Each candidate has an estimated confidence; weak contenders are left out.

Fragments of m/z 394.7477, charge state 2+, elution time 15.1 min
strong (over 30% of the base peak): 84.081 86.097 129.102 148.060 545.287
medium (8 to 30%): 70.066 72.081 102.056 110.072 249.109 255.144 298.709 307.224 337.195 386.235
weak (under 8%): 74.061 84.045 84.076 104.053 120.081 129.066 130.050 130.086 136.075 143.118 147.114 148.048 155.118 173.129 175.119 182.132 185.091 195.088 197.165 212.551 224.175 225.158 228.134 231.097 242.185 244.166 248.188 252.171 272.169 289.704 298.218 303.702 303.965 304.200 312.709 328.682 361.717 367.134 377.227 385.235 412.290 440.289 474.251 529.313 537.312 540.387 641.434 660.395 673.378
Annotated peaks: 84.081: immonium K-NH3, 86.097: immonium L/I, 148.060: y1, 249.109: y2, 386.235: precursor-NH3++, 102.056: immonium E, 130.050: y1-H2O, 74.061: immonium T, 84.045: immonium E-H2O, 231.097: y2-H2O, 660.395: y6, 540.387: b5, 312.709: b6-NH3++, 412.290: int. KLGL, 641.434: b6
Peptide candidates:
- KKLGLTE	fairly high, 85%
Modified residues: none
Molecular formula: C35H65N9O11
Error: +0.6 ppm
Intensity explained: 39%
Backbone bonds with an ion: 3 of 6
Order not fixed by the main ion series: K2-L5

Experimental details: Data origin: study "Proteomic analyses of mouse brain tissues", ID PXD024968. Sample: Mus musculus. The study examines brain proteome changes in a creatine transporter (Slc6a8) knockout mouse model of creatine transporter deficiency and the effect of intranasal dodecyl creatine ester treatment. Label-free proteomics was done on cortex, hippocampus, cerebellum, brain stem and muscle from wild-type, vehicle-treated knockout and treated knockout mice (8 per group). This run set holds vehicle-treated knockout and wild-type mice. The digestion used trypsin. Spectra were acquired by HCD fragmentation; the instrument was Q Exactive HF.